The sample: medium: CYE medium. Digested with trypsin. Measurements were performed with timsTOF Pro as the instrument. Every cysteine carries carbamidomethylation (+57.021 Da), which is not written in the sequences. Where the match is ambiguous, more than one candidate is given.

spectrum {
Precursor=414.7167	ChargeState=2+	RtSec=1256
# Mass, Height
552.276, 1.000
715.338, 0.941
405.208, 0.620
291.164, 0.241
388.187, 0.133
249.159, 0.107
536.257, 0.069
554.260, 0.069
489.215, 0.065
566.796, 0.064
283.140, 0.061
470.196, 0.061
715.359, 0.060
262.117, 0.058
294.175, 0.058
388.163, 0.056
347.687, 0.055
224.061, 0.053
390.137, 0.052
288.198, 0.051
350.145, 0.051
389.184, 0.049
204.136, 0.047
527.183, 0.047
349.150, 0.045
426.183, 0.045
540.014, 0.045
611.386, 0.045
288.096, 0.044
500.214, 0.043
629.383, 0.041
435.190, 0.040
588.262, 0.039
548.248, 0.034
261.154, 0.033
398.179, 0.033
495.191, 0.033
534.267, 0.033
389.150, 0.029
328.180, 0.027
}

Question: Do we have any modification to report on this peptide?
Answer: No, none.

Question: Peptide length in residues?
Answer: Length: 7 residues.

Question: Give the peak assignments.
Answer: 204.136 (y2 +GK); 291.164 (y3 +S); 405.208 (y4 +N); 552.276 (y5 +F); 715.338 (y6 +Y); 534.267 (y5-H2O); 249.159 (a2); 262.117 (internal-FN); 349.150 (internal-FNS)

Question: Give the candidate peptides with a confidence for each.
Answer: IYFNSGK
How sure: secure